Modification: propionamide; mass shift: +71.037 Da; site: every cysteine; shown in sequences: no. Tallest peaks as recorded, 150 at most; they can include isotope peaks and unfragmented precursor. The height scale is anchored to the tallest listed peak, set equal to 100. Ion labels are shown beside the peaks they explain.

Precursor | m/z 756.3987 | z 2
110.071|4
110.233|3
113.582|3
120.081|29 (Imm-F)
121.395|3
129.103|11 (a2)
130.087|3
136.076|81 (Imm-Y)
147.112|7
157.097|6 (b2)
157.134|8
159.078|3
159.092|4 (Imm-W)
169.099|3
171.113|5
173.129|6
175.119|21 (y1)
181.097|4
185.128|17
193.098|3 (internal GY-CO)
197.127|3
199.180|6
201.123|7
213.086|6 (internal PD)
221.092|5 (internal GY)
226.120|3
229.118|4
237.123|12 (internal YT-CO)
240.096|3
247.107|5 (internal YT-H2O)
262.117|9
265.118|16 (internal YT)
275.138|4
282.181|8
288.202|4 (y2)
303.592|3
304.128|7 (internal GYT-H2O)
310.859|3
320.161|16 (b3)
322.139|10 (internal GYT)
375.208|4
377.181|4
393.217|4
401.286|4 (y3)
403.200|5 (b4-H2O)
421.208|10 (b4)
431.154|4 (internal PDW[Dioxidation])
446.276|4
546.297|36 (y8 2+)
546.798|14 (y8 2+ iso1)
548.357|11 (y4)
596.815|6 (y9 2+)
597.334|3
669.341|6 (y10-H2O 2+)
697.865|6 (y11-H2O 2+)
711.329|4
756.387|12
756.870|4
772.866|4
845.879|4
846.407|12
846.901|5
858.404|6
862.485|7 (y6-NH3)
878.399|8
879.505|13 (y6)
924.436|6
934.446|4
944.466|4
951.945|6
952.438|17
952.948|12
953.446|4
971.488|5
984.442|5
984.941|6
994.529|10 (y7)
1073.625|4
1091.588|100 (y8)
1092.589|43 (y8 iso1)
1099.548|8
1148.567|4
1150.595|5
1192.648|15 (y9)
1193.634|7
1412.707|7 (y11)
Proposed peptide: VGYTPDW[Dioxidation]IFLLR (90%)
Monoisotopic mass: 1510.7820 Da; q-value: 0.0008; From protein: Clathrin heavy chain 1 (CLTC, P49951); Protein's organism: Bos taurus; Precursor neutral mass: 1510.783 Da

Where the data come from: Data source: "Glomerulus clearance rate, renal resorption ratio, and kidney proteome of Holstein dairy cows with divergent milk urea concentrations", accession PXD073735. Material from Bos taurus was analysed. Experimental condition: strain: German Holstein; material: kidney cortex and medulla; medium: total mixed ration, 15% crude protein. The proteins had been digested by trypsin. MS used: Q Exactive HF.